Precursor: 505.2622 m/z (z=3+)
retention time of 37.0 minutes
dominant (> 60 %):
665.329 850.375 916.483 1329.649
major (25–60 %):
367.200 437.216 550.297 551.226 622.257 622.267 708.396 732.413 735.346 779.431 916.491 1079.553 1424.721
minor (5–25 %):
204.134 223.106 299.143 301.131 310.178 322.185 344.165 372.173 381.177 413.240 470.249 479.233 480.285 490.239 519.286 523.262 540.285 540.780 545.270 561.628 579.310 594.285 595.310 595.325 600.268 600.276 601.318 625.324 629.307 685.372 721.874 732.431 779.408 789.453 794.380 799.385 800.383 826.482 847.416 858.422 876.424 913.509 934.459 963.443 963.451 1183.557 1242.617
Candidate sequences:
- ALSYYHAIDIYGK: 99%
Precursor error: +2.3 ppm; Explained intensity: 47%; Bond coverage: 11 of 12; Neutral mass: 1512.765 Da
Ions assigned: 1329.65: y11 | 665.33: y11 2+ | 779.43: y7 | 367.20: y3 | 916.49: y8 | 708.40: y6 | 735.35: b6 | 1424.72: y12-H2O | 551.23: internal SYYH | 1079.55: y9 | 437.22: internal HAID | 595.31: y5 | 480.29: y4 | 1242.62: y10 | 540.29: y9 2+ | 721.87: y12 2+ | 301.13: internal YH | 413.24: internal AIDI | 204.13: y2

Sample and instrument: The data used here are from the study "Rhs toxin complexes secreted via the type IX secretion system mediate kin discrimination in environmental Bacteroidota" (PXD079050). The sample analysed here came from Chryseobacterium nematophagum. Conditions of this sample: material: culture supernatant (secreted proteins); genotype: wild type; time: overnight culture; extract: TCA precipitation. The digest was prepared with trypsin. The instrument was timsTOF HT.